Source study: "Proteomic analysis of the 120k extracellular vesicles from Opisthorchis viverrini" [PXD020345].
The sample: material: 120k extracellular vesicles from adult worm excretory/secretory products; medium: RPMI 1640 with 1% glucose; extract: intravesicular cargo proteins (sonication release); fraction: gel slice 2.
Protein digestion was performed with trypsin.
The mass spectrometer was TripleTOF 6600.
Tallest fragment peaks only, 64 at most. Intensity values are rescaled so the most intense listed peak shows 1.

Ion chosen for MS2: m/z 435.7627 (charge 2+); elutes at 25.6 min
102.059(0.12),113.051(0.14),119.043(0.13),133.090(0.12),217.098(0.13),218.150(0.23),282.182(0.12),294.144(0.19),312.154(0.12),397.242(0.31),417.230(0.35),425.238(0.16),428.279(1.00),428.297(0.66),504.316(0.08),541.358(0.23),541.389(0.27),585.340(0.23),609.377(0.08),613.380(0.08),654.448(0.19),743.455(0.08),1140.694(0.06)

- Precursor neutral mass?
  First m/z − 1.00728, then × 2: 869.511 Da.

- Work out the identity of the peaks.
  102.059 [a1]; 218.150 [y2]; 282.182 [internal PLA]; 312.154 [b3-H2O]; 425.238 [b4-H2O]; 428.279 [y4]; 541.358 [y5]; 654.448 [y6]

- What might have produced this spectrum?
  ESLLPLAK
Match probability: 90%

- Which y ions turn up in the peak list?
  y2, y4, y5 and y6.

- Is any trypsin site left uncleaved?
  None.